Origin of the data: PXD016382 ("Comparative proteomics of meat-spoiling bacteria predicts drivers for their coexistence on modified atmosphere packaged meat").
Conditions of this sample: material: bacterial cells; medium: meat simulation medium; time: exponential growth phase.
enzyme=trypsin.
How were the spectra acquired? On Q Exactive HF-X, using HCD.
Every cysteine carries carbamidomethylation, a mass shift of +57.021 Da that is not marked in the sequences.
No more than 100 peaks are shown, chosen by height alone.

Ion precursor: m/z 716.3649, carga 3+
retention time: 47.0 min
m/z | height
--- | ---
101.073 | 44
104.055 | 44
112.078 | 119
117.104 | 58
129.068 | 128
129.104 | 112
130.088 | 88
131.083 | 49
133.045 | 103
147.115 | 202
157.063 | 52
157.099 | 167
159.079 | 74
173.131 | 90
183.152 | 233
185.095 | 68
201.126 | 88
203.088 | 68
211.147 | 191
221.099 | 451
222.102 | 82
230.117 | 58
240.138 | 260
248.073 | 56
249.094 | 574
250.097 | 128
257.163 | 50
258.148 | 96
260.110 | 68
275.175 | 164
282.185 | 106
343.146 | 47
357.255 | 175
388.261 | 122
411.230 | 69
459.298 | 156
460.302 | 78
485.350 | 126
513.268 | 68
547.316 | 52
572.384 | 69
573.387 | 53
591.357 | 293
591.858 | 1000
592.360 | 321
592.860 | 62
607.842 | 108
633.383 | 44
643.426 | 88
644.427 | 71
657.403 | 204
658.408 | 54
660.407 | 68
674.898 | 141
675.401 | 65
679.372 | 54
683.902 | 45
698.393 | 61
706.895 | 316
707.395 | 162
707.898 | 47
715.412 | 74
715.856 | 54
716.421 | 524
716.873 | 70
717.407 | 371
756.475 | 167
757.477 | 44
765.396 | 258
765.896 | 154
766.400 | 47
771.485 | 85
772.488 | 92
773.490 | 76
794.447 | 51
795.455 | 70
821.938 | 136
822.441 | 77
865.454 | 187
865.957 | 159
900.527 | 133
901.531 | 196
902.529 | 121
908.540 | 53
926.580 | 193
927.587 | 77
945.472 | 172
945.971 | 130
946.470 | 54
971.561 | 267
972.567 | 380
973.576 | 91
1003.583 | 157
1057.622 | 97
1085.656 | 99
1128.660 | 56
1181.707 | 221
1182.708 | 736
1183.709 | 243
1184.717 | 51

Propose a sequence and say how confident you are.
GTVCSLGDNDAMGLVGDKPLK
Probability correct: 99%

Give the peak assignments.
y1 = 147.115, y3 = 357.255, y4 = 485.350, y6 = 657.403, y7 = 756.475, y9 = 926.580, y10 = 1057.622, y11 = 1128.660, y13++ = 679.372, y15++ = 765.396, y16++ = 821.938, y17++ = 865.454, y18++ = 945.472, b2 = 159.079, b3 = 258.148, y1-H2O = 129.104, y1-NH3 = 130.088, b3-H2O = 240.138, a2 = 131.083, internal AMG = 260.110, M immonium = 104.055, C(cam) immonium = 133.045, y6 M+1 = 658.408, y7 M+1 = 757.477, y15++ M+1 = 765.896, y15++ M+2 = 766.400, y16++ M+1 = 822.441, y17++ M+1 = 865.957, y9 M+1 = 927.587, y18++ M+1 = 945.971, y18++ M+2 = 946.470
Looks chimeric with: M(ox)TPLAEQALALQK [z=2] - b2 = 249.094, y2 = 275.175, y3 = 388.261, y4 = 459.298, y5 = 572.384, y6 = 643.426, y7 = 771.485, y8 = 900.527, y9 = 971.561, y11 = 1181.707